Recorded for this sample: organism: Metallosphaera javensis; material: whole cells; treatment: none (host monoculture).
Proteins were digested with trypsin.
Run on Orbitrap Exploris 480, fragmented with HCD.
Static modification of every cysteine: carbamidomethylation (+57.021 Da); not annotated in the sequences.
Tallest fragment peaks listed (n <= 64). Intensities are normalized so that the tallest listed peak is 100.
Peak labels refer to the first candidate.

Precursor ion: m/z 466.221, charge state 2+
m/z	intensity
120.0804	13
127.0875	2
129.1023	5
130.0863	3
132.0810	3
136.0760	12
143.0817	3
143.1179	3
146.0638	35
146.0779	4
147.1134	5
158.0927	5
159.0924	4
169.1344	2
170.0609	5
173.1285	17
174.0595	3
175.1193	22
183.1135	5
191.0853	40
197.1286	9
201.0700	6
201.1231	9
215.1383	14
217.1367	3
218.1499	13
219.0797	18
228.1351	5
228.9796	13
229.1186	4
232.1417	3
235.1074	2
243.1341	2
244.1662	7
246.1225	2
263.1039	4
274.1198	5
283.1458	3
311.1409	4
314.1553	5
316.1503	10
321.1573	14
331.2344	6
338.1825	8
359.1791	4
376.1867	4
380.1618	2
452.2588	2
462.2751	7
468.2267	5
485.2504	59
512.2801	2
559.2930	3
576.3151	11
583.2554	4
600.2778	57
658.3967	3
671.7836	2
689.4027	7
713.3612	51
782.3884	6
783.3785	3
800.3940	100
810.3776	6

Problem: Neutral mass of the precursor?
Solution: The calculation (m/z − 1.00728) × 2 returns 930.427 Da.

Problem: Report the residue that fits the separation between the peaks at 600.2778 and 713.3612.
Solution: The distance between the peaks is 113.0834, which fits the residue mass of leucine or isoleucine (L/I), 113.0841.

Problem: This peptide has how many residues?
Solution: The peptide has 7 residues.

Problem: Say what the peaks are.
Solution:
m/z 120.08: imm(F)
m/z 136.08: imm(Y)
m/z 158.09: y1-NH3
m/z 173.13: internal-SL-CO
m/z 175.12: y1
m/z 183.11: internal-SL-H2O
m/z 191.09: a2
m/z 201.07: b2-H2O
m/z 201.12: internal-SL
m/z 219.08: b2
m/z 229.12: internal-LD
m/z 235.11: internal-DF-CO
m/z 263.10: internal-DF
m/z 283.15: internal-FY-CO
m/z 311.14: internal-FY
m/z 314.16: b3-H2O
m/z 316.15: internal-SLD
m/z 321.16: y2-NH3
m/z 338.18: y2
m/z 376.19: internal-LDF
m/z 468.23: y3-NH3
m/z 485.25: y3
m/z 583.26: y4-NH3
m/z 600.28: y4
m/z 713.36: y5
m/z 782.39: y6-H2O
m/z 800.39: y6

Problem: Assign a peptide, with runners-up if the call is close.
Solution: MSLDFYR, firm

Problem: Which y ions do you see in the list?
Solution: y1, y2, y3, y4, y5 and y6.

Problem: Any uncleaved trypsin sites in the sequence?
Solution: No.

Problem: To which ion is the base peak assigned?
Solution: The ion y6 gives the peak at m/z 800.3940; it corresponds to the last 6 residues (SLDFYR), charge 1+.

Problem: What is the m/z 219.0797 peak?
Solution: At m/z 219.0797: b2, corresponding to the first 2 residues (MS), charge 1+.